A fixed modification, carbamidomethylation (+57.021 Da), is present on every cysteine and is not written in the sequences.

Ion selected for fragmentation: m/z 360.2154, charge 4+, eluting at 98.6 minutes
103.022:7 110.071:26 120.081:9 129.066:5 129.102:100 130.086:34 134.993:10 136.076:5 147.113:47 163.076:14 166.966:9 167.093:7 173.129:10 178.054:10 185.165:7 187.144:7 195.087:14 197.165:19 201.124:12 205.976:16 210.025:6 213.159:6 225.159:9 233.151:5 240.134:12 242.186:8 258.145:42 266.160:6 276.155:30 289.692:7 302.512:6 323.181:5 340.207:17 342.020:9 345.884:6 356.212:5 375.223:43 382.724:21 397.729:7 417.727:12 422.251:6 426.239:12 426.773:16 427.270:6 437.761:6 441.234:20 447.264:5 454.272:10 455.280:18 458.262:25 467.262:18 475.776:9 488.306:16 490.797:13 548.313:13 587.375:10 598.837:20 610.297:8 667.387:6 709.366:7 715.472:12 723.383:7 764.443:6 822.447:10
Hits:
1) KLTDAGHKVIVEK: firm, 99%
PTMs: none | Elemental formula: C64H112N18O19 | Precursor error: -1.8 ppm | Backbone bonds with an ion: 11 of 12 | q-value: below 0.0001 | Source protein: Alanine dehydrogenase 1 (ald1, P63478) | Residues: 25-37 | Measured neutral mass: 1436.832 Da | Order taken from the database: K1-L2
Fragment annotation: 147.11 (y1) | 276.16 (y2) | 375.22 (y3) | 488.31 (y4) | 587.38 (y5) | 715.47 (y6) | 426.77 (y7++) | 455.28 (y8++) | 490.80 (y9++) | 548.31 (y10++) | 598.84 (y11++) | 242.19 (b2) | 458.26 (b4) | 723.38 (b7) | 426.24 (b8++) | 475.78 (b9++) | 129.10 (y1-H2O) | 130.09 (y1-NH3) | 258.15 (y2-H2O) | 225.16 (b2-NH3) | 441.23 (b4-NH3) | 417.73 (b8-NH3++) | 467.26 (b9-NH3++) | 129.07 (internal-AG) | 167.09 (internal-GH-CO) | 185.17 (internal-VI-CO) | 195.09 (internal-GH) | 213.16 (internal-VI) | 266.16 (internal-HK) | 323.18 (internal-GHK) | 422.25 (internal-GHKV) | 110.07 (H immonium)

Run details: The analysed material came from Staphylococcus aureus. The proteins underwent trypsin digestion.